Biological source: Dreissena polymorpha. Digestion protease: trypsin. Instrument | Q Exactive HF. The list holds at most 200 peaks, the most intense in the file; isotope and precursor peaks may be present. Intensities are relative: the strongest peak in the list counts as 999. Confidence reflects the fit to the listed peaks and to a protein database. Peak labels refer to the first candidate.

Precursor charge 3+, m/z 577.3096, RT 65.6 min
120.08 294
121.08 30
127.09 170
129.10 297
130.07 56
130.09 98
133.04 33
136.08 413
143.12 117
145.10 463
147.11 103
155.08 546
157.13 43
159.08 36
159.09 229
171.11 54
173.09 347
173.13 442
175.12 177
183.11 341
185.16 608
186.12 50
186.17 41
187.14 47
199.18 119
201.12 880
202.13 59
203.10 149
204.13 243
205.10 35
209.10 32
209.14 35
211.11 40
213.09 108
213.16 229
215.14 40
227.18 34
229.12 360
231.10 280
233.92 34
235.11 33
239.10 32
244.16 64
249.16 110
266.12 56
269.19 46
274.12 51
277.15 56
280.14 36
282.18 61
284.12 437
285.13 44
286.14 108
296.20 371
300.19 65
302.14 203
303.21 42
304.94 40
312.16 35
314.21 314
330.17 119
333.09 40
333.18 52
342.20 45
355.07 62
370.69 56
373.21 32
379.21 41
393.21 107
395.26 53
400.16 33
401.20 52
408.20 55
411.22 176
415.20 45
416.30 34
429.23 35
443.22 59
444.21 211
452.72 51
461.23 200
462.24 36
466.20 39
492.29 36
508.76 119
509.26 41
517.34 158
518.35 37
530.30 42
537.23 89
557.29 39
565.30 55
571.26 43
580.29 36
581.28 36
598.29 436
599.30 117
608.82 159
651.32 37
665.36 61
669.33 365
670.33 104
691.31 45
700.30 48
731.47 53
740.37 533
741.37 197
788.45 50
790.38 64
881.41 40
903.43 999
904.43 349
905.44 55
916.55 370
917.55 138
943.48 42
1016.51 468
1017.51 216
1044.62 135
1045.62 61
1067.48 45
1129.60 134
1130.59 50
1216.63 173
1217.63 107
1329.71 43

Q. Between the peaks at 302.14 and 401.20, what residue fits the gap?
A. Between the peaks lies a gap of 99.06, matching valine (V), for which the residue mass is 99.07.

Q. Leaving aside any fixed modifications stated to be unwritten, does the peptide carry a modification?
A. The answer is no.

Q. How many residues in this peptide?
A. Length: 16 residues.

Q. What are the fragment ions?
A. [(129.10, "y1-H2O+"), (130.09, "y1-NH3+"), (136.08, "immonium Y"), (145.10, "a2+"), (147.11, "y1+"), (155.08, "b2-H2O+"), (173.09, "b2+"), (173.13, "LS-CO internal"), (183.11, "LS-H2O internal"), (185.16, "VL-CO internal"), (186.12, "y2-H2O+"), (186.17, "VL-CO internal iso1"), (199.18, "LL-CO internal"), (201.12, "LS internal"), (202.13, "LS internal iso1"), (203.10, "TE-CO internal"), (204.13, "y2+"), (209.10, "AH internal"), (211.11, "EV-H2O internal"), (213.09, "TE-H2O internal"), (213.16, "VL internal"), (227.18, "LL internal"), (229.12, "EV internal"), (231.10, "TE internal"), (235.11, "YA internal"), (249.16, "LY-CO internal"), (266.12, "HQ internal"), (277.15, "LY internal"), (280.14, "AAH internal"), (282.18, "VLS-H2O internal"), (284.12, "b3-H2O+"), (285.13, "b3-H2O+ iso1"), (296.20, "LSL-H2O internal"), (300.19, "VLS internal"), (302.14, "b3+"), (312.16, "TEV-H2O internal"), (314.21, "LSL internal"), (330.17, "TEV internal"), (333.18, "y3+"), (342.20, "EVL internal"), (370.69, "y7++"), (373.21, "a4+"), (401.20, "b4+"), (408.20, "AAHQ internal"), (429.23, "EVLS internal"), (443.22, "y4-H2O+"), (444.21, "y4-NH3+"), (461.23, "y4+"), (462.24, "y4+ iso1"), (466.20, "AHQE internal"), (508.76, "y9++"), (565.30, "y10++"), (580.29, "y5-H2O+"), (598.29, "y5+"), (599.30, "y5+ iso1"), (608.82, "y11++"), (651.32, "y6-H2O+"), (665.36, "y12++"), (669.33, "y6+"), (670.33, "y6+ iso1"), (740.37, "y7+"), (741.37, "y7+ iso1"), (903.43, "y8+"), (904.43, "y8+ iso1"), (905.44, "y8+ iso2"), (1016.51, "y9+"), (1017.51, "y9+ iso1"), (1129.60, "y10+"), (1130.59, "y10+ iso1"), (1216.63, "y11+"), (1217.63, "y11+ iso1"), (1329.71, "y12+")]

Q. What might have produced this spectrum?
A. ATEVLSLLYAAHQEGK
Reliability: very high

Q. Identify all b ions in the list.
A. b2, b3 and b4.

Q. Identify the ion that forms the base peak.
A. mz=903.43; ion=y8+; description=the last 8 residues (YAAHQEGK), charge 1+